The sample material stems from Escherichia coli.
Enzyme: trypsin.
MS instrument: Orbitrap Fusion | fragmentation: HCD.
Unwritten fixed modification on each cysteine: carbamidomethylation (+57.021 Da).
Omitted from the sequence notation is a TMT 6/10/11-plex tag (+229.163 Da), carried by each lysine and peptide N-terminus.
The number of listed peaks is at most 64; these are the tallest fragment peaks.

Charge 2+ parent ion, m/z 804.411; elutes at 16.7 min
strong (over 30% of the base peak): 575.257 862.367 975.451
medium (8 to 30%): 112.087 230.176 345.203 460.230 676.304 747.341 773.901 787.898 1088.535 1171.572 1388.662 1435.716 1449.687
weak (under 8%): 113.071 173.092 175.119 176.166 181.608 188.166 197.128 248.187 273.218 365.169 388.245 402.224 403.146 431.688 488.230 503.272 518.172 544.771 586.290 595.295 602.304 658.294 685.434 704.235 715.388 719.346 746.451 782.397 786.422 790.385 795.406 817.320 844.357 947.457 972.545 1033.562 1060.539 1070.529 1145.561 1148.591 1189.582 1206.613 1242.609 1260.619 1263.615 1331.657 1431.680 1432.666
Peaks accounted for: immonium R-NH3 = 112.087, precursor-H2O++ = 795.406, y11-NH3 = 1189.582, y11-NH3++ = 595.295, y11 = 1206.613, b2 = 402.224, y1 = 175.119, b5 = 715.388, b4 = 602.304, b6 = 786.422
Peptide matches:
* GDAELAQSISMTR (good, 90%)
PTMs: only the fixed ones | Calculated mass: 1606.8188 Da | Explained intensity: 10% | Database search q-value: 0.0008 | Residues the ladder does not order: G1-D2, A3-E4, Q7-T12